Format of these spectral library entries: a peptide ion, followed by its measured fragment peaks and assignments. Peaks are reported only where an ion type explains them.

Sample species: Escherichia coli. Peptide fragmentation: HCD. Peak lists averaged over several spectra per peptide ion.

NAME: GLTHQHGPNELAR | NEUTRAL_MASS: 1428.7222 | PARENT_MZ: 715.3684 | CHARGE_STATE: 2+
  Masse 110.072 Int. 100 (H immonium)
  Masse 175.119 Int. 14 (y1)
  Masse 359.240 Int. 9 (y3)
  Masse 537.278 Int. 26 (b5)
  Masse 699.379 Int. 12 (y6)
  Masse 756.399 Int. 62 (y7)
  Masse 893.461 Int. 68 (y8)
  Masse 1021.513 Int. 16 (y9)
ID confidence: 99%

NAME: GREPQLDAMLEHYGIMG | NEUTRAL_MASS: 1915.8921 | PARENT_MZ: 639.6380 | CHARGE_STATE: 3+
  Masse 136.076 Int. 11 (Y immonium)
  Masse 143.118 Int. 10 (internal-GI-CO)
  Masse 159.077 Int. 10 (internal-DA-CO)
  Masse 171.113 Int. 5 (internal-GI)
  Masse 187.072 Int. 2 (internal-DA)
  Masse 201.124 Int. 9 (internal-LD-CO)
  Masse 207.080 Int. 34 (y2)
  Masse 212.103 Int. 3 (b4-NH3++)
  Masse 214.130 Int. 3 (b2)
  Masse 215.139 Int. 18 (internal-LE-CO)
  Masse 226.119 Int. 10 (internal-PQ)
  Masse 227.102 Int. 3 (internal-EP)
  Masse 229.118 Int. 8 (internal-LD)
  Masse 243.135 Int. 4 (internal-LE)
  Masse 249.098 Int. 3 (internal-EH-H2O)
  Masse 267.109 Int. 6 (internal-EH)
  Masse 273.135 Int. 3 (internal-HY-CO)
  Masse 284.646 Int. 3 (b5++)
  Masse 301.129 Int. 7 (internal-HY)
  Masse 341.186 Int. 3 (b6++)
  Masse 343.172 Int. 7 (b3)
  Masse 358.151 Int. 7 (internal-HYG)
  Masse 380.193 Int. 5 (internal-LEH)
  Masse 398.702 Int. 2 (b7++)
  Masse 430.173 Int. 3 (internal-EHY)
  Masse 434.220 Int. 5 (b8++)
  Masse 471.236 Int. 4 (internal-HYGI)
  Masse 487.193 Int. 5 (internal-EHYG)
  Masse 499.741 Int. 3 (b9++)
  Masse 540.293 Int. 4 (a5)
  Masse 556.283 Int. 3 (b10++)
  Masse 568.285 Int. 20 (b5)
  Masse 620.803 Int. 3 (b11++)
  Masse 653.373 Int. 4 (a6)
  Masse 677.309 Int. 5 (y6)
  Masse 680.324 Int. 7 (b12-H2O++)
  Masse 681.366 Int. 6 (b6)
  Masse 689.334 Int. 41 (b12++)
  Masse 761.860 Int. 3 (b13-H2O++)
  Masse 770.865 Int. 20 (b13++)
  Masse 790.371 Int. 7 (b14-H2O++)
  Masse 790.870 Int. 7 (b14-NH3++)
  Masse 796.396 Int. 27 (b7)
  Masse 799.376 Int. 100 (b14++)
  Masse 806.352 Int. 3 (y7)
  Masse 855.918 Int. 15 (b15++)
  Masse 867.434 Int. 17 (b8)
  Masse 919.432 Int. 6 (y8)
  Masse 970.479 Int. 4 (a9)
  Masse 998.474 Int. 15 (b9)
  Masse 1050.479 Int. 3 (y9)
  Masse 1083.562 Int. 4 (a10)
  Masse 1111.558 Int. 10 (b10)
  Masse 1212.605 Int. 6 (a11)
  Masse 1240.601 Int. 41 (b11)
  Masse 1377.657 Int. 3 (b12)
ID confidence: 99%